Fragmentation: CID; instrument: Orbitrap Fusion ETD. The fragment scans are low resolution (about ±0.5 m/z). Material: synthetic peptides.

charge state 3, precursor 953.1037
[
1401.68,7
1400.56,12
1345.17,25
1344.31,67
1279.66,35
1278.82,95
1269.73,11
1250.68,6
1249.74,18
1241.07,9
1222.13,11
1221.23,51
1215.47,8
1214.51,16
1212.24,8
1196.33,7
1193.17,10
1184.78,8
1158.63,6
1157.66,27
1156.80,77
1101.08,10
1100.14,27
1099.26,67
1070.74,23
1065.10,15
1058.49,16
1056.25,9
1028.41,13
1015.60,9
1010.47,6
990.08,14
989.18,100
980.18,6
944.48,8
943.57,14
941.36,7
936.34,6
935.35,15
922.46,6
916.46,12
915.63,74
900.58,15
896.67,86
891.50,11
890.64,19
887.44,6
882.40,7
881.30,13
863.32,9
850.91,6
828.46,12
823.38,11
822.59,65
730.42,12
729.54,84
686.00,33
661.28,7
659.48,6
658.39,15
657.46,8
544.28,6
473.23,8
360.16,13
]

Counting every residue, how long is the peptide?
Residues: 25.

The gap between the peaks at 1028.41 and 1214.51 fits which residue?
Gap 186.10: tryptophan (W), residue mass 186.08.

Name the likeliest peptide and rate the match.
GIMDEDGYFWWSGRVDDVANALGQR - 0.99

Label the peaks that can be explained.
y3 = 360.16, y4 = 473.23, y5 = 544.28, y12²⁺ = 657.46, y6 = 658.39, y6 iso1 = 659.48, b6 = 661.28, y13²⁺ = 686.00, y7 or y14²⁺ = 729.54, y15²⁺ = 822.59, y8 = 828.46, b14²⁺ = 850.91, b8-H2O = 863.32, b8 = 881.30, b8 iso1 = 882.40, y23³⁺ = 896.67, b15²⁺ = 900.58, y16²⁺ = 915.63, y9 = 943.57, y9 iso1 = 944.48, y17-H2O²⁺ = 980.18, y17²⁺ = 989.18, b9-H2O = 1010.47, b17²⁺ = 1015.60, b9 = 1028.41, b18-H2O²⁺ = 1056.25, y10 = 1058.49, b18²⁺ = 1065.10, y18²⁺ = 1070.74, y19²⁺ = 1099.26, y20²⁺ = 1156.80, b21²⁺ = 1193.17, y21-H2O²⁺ = 1212.24, b10 = 1214.51, b10 iso1 = 1215.47, y21²⁺ = 1221.23, b22²⁺ = 1249.74, y22²⁺ = 1278.82, y23²⁺ = 1344.31, b11 = 1400.56, b11 iso1 = 1401.68

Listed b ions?
b6, b8, b9, b10, b11, b14, b15, b17, b18, b21 and b22.

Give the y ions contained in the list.
y3, y4, y5, y6, y8, y9, y10, y12, y13, y15, y16, y17, y18, y19, y20, y21, y22 and y23.

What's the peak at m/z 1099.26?
Identity of m/z 1099.26: y19²⁺ - the last 19 residues (GYFWWSGRVDDVANALGQR), charge 2+.

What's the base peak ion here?
That's y17²⁺ at m/z 989.18, in other words the last 17 residues (FWWSGRVDDVANALGQR), charge 2+.